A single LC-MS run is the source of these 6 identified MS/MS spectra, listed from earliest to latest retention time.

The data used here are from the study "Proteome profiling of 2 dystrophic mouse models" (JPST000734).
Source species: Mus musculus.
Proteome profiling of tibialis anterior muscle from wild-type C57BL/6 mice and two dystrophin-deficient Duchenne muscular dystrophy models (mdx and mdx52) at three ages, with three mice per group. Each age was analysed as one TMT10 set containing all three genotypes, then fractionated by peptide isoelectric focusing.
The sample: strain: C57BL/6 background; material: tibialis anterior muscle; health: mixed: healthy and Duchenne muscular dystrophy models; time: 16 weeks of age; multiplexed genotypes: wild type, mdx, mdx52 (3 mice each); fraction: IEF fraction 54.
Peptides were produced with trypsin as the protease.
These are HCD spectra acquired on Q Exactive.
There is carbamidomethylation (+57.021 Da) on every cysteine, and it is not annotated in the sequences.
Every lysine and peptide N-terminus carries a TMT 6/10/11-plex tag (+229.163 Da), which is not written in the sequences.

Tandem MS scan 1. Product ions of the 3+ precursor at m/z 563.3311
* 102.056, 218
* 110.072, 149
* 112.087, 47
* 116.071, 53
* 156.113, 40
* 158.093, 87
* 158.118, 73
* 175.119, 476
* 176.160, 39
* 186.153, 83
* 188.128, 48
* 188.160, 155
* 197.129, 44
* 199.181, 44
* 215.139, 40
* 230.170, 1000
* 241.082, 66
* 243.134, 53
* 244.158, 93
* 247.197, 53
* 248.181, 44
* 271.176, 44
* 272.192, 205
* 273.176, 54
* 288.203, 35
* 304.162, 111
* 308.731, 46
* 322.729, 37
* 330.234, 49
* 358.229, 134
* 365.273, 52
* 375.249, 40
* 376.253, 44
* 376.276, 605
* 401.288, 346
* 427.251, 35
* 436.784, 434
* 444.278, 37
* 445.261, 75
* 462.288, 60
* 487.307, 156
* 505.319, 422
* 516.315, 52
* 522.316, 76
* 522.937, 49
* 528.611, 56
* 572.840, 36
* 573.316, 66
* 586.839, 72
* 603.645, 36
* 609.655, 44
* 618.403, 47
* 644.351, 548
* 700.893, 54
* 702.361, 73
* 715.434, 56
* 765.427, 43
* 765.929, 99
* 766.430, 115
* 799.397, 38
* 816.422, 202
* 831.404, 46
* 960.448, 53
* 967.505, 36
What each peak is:
175.119	y1+
288.203	y2+
401.288	y3+
516.315	y4+
816.422	y7+
322.729	b2++
436.784	b4++
522.316	b6++
586.839	b7++
644.351	b8++
700.893	b9++
158.093	y1-NH3+
271.176	y2-NH3+
799.397	y7-NH3+
112.087	Imm-R-NH3
230.170	whole tag
Possible peptides: {"GKLDGNQ(+0.98)DLIR": 0.90, "GKLDGN(+0.98)QDLIR": 0.05}
These differ only in where the modification sits.
Theoretical neutral mass: 1686.9670 Da
Stretches of unproven order: G1-K2, L3-D4, G5-N6

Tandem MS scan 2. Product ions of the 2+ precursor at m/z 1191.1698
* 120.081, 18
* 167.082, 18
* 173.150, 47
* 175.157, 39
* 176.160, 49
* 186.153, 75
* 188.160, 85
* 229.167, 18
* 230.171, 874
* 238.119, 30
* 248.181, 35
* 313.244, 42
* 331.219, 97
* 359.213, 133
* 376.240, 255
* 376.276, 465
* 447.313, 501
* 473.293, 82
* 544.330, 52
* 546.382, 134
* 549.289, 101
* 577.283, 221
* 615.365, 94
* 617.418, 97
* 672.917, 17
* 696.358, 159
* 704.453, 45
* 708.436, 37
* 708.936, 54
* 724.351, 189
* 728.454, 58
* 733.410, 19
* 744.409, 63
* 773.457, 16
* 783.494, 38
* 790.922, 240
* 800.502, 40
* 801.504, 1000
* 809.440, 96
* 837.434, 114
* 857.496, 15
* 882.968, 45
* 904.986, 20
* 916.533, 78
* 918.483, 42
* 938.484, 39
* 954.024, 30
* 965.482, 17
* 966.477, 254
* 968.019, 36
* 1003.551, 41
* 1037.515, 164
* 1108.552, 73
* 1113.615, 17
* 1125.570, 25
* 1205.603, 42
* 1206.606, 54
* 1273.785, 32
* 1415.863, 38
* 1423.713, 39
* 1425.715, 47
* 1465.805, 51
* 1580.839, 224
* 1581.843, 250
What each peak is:
376.276	y1+
447.313	y2+
546.382	y3+
617.418	y4+
704.453	y5+
801.504	y6+
916.533	y7+
1273.785	y8+
672.917	y9++
1415.863	y10+
708.436	y10++
359.213	b1+
577.283	b2+
724.351	b3+
837.434	b4+
966.477	b5+
1037.515	b6+
1108.552	b7+
1465.805	b8+
733.410	b8++
1580.839	b9+
790.922	b9++
882.968	b11++
918.483	b12++
968.019	b13++
783.494	y6-H2O+
331.219	a1+
549.289	a2+
696.358	a3+
809.440	a4+
938.484	a5+
473.293	internal KD
544.330	internal AKD
615.365	internal AAKD
120.081	Imm-F
230.171	whole tag
708.936	y10++ M+1
1581.843	b9+ M+1
Possible peptides: {"EW(+31.99)FLEAAKDPSAVAK": 0.90}
Theoretical neutral mass: 2380.3247 Da
Stretches of unproven order: none

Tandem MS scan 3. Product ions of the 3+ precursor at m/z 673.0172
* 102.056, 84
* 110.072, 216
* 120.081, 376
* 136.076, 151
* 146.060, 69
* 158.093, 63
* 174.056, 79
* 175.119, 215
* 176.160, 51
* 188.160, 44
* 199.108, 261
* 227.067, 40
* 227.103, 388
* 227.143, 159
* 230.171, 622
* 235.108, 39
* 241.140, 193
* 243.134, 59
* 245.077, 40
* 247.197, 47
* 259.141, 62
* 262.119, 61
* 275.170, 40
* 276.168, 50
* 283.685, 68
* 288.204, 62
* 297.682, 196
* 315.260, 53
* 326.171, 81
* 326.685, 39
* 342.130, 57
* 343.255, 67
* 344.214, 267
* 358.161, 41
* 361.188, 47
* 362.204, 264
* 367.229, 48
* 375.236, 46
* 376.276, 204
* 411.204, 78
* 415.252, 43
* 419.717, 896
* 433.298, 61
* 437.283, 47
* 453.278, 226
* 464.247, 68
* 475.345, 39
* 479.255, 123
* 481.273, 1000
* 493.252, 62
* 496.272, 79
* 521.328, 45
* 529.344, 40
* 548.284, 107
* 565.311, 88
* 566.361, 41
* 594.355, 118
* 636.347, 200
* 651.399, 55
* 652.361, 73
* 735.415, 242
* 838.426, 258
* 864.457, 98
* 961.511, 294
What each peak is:
175.119	y1+
276.168	y2+
375.236	y3+
565.311	y4+
636.347	y5+
735.415	y6+
864.457	y7+
961.511	y8+
344.214	b1+
481.273	b2+
241.140	b2++
594.355	b3+
297.682	b3++
362.204	b4++
838.426	b5+
419.717	b5++
493.252	b6++
158.093	y1-NH3+
259.141	y2-NH3+
548.284	y4-NH3+
464.247	b2-NH3+
411.204	b5-NH3++
453.278	a2+
566.361	a3+
199.108	internal PE-CO
227.067	internal ED-H2O
227.103	internal PE
243.134	internal IE
245.077	internal ED
262.119	internal AW(+3.99)
326.171	internal PEV
358.161	internal IED
361.188	internal VAW(+3.99)
102.056	Imm-E
110.072	Imm-H
120.081	Imm-F
230.171	whole tag
Possible peptides: {"NHIEDFAPEVAW(+3.99)VTR": 0.90}
Theoretical neutral mass: 2016.0268 Da
Stretches of unproven order: none

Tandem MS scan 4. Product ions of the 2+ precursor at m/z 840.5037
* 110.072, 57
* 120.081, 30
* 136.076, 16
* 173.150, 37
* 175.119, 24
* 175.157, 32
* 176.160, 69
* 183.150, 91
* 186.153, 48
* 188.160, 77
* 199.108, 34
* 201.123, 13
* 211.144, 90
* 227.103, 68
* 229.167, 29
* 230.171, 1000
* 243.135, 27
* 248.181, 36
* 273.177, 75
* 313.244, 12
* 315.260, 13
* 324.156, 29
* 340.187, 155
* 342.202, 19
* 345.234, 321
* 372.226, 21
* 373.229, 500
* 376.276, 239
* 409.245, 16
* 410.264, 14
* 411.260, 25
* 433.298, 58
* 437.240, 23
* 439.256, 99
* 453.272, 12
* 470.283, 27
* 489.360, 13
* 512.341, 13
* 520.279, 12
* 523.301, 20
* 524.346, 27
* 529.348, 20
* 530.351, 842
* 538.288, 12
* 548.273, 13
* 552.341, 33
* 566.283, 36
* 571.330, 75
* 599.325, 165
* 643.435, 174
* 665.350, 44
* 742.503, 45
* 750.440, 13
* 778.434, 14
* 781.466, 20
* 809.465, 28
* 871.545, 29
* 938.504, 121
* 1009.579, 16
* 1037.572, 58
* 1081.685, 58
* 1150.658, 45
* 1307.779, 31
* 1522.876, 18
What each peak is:
376.276	y1+
433.298	y2+
530.351	y3+
643.435	y4+
742.503	y5+
871.545	y6+
1081.685	y8+
1307.779	y10+
373.229	b1+
470.283	b2+
599.325	b3+
809.465	b5+
938.504	b6+
1037.572	b7+
1150.658	b8+
512.341	y3-H2O+
345.234	a1+
571.330	a3+
781.466	a5+
1009.579	a7+
183.150	internal PL-CO
199.108	internal PE-CO
211.144	internal PL
227.103	internal PE
243.135	internal LE
324.156	internal PEP
340.187	internal EPL
342.202	internal LEV
437.240	internal PEPL
439.256	internal PLEV
552.341	internal PLEVL
566.283	internal PEPLE
665.350	internal PEPLEV
230.171	whole tag
Possible peptides: {"E(+14.02)PEPLEVLPGK": 0.90}
Theoretical neutral mass: 1678.9911 Da
Stretches of unproven order: P4-L5

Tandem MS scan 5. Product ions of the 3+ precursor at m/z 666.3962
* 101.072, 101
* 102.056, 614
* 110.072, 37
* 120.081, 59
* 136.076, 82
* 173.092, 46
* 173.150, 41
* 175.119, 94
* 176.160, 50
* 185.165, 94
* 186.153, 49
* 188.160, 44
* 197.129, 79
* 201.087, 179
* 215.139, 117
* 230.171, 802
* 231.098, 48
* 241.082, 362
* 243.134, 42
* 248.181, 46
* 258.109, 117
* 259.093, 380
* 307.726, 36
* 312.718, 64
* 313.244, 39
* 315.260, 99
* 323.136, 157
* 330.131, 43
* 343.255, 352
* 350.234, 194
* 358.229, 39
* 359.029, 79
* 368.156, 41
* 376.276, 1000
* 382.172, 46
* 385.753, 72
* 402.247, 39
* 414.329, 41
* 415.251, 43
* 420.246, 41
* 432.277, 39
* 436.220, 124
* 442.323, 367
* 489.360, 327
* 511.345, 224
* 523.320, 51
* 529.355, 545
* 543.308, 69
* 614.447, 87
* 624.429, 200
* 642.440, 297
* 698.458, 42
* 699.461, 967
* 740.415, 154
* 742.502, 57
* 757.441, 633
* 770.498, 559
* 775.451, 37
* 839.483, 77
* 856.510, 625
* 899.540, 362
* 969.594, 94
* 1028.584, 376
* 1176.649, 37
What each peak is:
376.276	y1+
489.360	y2+
757.441	y5+
856.510	y6+
969.594	y7+
343.255	b1+
442.323	b2+
529.355	b3+
642.440	b4+
699.461	b5+
770.498	b6+
899.540	b7+
1028.584	b8+
740.415	y5-NH3+
839.483	y6-NH3+
420.246	y6-NH3++
511.345	b3-H2O+
624.429	b4-H2O+
315.260	a1+
414.329	a2+
614.447	a4+
742.502	a6+
173.092	internal AE-CO
201.087	internal AE
215.139	internal EI-CO
231.098	internal EE-CO
241.082	internal EE-H2O
243.134	internal EI
258.109	internal GAE
259.093	internal EE
330.131	internal AEE
368.156	internal VD(-18.01)GN
382.172	internal D(-18.01)GNL
102.056	Imm-E
230.171	whole tag
Possible peptides: {"LVSIGAEEIVD(-18.01)GNLK": 0.85, "none of these": 0.15}
Theoretical neutral mass: 1996.1610 Da
Stretches of unproven order: D11-N13

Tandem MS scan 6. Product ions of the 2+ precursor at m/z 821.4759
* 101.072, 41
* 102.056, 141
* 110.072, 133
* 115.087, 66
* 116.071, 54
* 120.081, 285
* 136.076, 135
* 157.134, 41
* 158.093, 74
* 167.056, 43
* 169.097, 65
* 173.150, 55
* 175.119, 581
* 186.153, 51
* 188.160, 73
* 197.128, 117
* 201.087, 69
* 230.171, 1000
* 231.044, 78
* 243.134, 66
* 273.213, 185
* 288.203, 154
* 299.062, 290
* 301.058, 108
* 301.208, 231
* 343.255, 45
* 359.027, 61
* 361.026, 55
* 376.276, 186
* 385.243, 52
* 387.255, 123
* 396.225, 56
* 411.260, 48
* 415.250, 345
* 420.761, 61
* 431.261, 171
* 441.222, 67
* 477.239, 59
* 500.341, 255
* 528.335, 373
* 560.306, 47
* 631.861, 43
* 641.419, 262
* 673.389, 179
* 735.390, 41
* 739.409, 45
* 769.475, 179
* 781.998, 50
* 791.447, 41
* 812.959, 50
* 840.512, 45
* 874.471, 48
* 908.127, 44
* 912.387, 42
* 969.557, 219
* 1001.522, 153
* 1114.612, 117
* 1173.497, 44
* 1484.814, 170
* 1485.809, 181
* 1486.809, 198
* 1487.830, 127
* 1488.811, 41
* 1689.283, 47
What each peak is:
175.119	y1+
288.203	y2+
431.261	y3+
560.306	y4+
673.389	y5+
1001.522	y8+
1114.612	y9+
301.208	b1+
415.250	b2+
528.335	b3+
641.419	b4+
769.475	b5+
840.512	b6+
969.557	b7+
158.093	y1-NH3+
273.213	a1+
387.255	a2+
500.341	a3+
812.959	p-NH3++
201.087	internal AE
243.134	internal EI
101.072	Imm-Q
102.056	Imm-E
230.171	whole tag
Possible peptides: {"ANLLQAEIEE(+14.02)LR": 0.85, "none of these": 0.15}
Theoretical neutral mass: 1640.9300 Da
Stretches of unproven order: none